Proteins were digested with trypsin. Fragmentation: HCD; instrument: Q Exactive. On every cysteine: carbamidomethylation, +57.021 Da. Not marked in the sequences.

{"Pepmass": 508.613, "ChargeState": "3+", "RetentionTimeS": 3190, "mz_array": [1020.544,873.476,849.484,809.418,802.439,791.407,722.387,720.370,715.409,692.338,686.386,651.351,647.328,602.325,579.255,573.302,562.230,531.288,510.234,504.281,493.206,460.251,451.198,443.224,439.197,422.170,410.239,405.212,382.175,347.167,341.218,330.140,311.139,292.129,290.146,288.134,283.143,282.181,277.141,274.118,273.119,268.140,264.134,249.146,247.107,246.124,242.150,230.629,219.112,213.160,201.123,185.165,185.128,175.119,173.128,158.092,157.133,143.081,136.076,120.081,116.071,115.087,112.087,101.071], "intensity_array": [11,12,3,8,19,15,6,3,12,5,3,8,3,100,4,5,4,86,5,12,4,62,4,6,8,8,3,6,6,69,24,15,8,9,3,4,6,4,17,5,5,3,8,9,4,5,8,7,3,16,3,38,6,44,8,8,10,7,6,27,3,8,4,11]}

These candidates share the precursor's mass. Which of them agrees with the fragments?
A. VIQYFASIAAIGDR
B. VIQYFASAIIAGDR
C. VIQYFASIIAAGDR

A - VIQYFASIAAIGDR. Number of matched b and y ions: 17 for A, 14 for B and 14 for C.

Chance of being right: 99%
Labelled peaks: immonium Q = 101.071; immonium R-NH3 = 112.087; internal-AA-CO = 115.087; immonium F = 120.081; immonium Y = 136.076; internal-AA = 143.081; internal-IA-CO = 157.133; y1-NH3 = 158.092; internal-SI-CO = 173.128; y1 = 175.119; internal-IA = 185.128; a2 = 185.165; internal-SI = 201.123; b2 = 213.160; internal-FA = 219.112; y4(2+) = 230.629; internal-IQ = 242.150; internal-QY-CO = 264.134; y2-NH3 = 273.119; internal-YF-CO = 283.143; y2 = 290.146; internal-QY = 292.129; internal-YF = 311.139; y3-NH3 = 330.140; b3 = 341.218; y3 = 347.167; internal-YFA = 382.175; internal-IQY = 405.212; internal-QYF = 439.197; y4-NH3 = 443.224; y4 = 460.251; b4 = 504.281; internal-QYFA = 510.234; y5 = 531.288; y6 = 602.325; y12-H2O(2+) = 647.328; b5 = 651.351; y7 = 715.409; b6 = 722.387; b7-H2O = 791.407; y8 = 802.439; b7 = 809.418; y9 = 873.476; y10 = 1020.544